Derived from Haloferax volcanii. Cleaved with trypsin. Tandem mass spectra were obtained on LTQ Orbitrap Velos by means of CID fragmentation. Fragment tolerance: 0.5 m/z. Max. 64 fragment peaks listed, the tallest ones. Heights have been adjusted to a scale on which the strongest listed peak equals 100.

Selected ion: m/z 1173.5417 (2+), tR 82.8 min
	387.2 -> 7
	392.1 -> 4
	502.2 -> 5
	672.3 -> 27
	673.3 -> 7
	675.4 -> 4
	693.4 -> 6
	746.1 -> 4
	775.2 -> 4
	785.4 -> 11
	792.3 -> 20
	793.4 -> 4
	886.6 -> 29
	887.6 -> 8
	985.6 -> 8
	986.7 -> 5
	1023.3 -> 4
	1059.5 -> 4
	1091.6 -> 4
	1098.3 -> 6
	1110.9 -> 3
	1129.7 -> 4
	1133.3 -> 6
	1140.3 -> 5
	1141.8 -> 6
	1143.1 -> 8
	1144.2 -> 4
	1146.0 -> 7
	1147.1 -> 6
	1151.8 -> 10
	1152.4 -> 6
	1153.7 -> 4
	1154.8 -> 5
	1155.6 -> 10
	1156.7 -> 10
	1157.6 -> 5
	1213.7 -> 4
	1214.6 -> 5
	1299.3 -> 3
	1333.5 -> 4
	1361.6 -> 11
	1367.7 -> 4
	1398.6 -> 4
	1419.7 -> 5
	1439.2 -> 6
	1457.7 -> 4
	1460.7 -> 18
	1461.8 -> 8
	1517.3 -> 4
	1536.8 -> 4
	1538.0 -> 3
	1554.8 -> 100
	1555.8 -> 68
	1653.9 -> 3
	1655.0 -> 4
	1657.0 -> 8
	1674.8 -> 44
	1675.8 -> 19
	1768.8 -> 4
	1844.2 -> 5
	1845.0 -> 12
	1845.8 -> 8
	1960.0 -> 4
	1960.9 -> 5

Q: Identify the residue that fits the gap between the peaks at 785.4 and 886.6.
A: For a gap of 101.2, the match is threonine (T), with residue mass 101.0.

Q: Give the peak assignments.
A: 387.2 -> y(3), 502.2 -> y(4), 672.3 -> y(6), 673.3 -> y(6)+i, 693.4 -> b(5), 785.4 -> y(7), 792.3 -> b(6), 793.4 -> b(6)+i, 886.6 -> y(8), 887.6 -> y(8)+i, 985.6 -> y(9), 986.7 -> y(9)+i, 1133.3 -> b(9), 1213.7 -> y(11), 1333.5 -> a(11), 1361.6 -> b(11), 1457.7 -> y(13), 1460.7 -> b(12), 1461.8 -> b(12)+i, 1536.8 -> y(14)-18, 1554.8 -> y(14), 1555.8 -> y(14)+i, 1653.9 -> y(15), 1655.0 -> y(15)+i, 1674.8 -> b(14), 1675.8 -> b(14)+i, 1768.8 -> y(16), 1845.0 -> b(16), 1845.8 -> b(16)+i, 1960.0 -> b(17), 1960.9 -> b(17)+i

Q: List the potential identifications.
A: DWFEDVPDEDLVTLGIDPDR (confidence 0.99)

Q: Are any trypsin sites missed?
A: Missed sites: 0.

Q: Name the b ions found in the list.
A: b5, b6, b9, b11, b12, b14, b16 and b17.